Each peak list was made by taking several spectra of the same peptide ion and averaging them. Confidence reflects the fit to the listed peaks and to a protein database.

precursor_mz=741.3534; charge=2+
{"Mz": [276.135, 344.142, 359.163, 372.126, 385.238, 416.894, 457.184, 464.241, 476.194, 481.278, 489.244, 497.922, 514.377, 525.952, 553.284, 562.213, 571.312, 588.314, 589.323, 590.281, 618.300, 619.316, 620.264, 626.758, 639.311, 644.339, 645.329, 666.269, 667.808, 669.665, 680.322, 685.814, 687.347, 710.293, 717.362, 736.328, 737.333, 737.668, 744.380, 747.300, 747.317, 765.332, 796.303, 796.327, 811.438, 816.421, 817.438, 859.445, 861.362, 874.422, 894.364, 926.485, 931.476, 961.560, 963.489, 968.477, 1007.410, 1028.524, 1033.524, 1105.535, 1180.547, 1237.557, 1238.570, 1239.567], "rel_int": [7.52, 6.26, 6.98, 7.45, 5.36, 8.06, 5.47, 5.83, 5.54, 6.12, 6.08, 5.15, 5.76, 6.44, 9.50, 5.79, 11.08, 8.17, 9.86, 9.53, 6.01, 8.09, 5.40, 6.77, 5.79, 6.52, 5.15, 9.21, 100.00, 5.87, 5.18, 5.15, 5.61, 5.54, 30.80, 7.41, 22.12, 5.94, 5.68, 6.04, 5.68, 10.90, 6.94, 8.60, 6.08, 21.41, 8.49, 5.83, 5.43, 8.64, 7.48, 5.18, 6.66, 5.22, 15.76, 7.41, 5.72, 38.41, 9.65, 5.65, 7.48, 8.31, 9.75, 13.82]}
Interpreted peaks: 588.314 [y5], 717.362 [y6 +E], 816.421 [y7 +V], 963.489 [y8 +F], 1180.547 [y10 +GC(cam)], 1237.557 [y11 +G], 667.808 [y12++ +P], 359.163 [b4], 666.269 [b6 +C(cam)F], 765.332 [b7 +V], 894.364 [b8 +E], 1105.535 [y9-H2O], 747.317 [b7-H2O], 737.333 [a7], 372.126 [int PGGC(cam)], 817.438 [y7 isotope], 1238.570 [y11 isotope], 1239.567 [y11 2nd isotope]
ID: FPGGC(cam)FVEGGWLR
Probability: 99%
Calculated mass: 1480.6922 Da; Intensity explained: 47%; Order taken from the database: G9-R13

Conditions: Taxon: Zea mays. Precursors were fragmented using CID.